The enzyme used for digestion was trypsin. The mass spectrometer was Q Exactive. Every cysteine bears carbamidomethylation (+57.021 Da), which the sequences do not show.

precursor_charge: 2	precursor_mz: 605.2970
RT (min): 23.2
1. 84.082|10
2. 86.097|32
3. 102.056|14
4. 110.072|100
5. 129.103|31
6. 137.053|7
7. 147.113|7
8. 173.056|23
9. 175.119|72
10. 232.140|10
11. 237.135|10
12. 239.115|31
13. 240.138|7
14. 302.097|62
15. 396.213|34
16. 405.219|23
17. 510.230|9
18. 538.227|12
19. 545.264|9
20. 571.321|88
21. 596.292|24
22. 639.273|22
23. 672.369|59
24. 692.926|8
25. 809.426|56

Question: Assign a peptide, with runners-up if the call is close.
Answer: DGEVHTPLADR
How sure: 0.99

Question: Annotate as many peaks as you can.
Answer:
175.119,y1
571.321,y5
672.369,y6
809.426,y7
405.219,y7(2+)
173.056,b2
302.097,b3
538.227,b5
639.273,b6
396.213,y7-H2O(2+)
510.230,a5
596.292,precursor-H2O(2+)
237.135,internal VH
239.115,internal HT
86.097,immonium L/I
102.056,immonium E
110.072,immonium H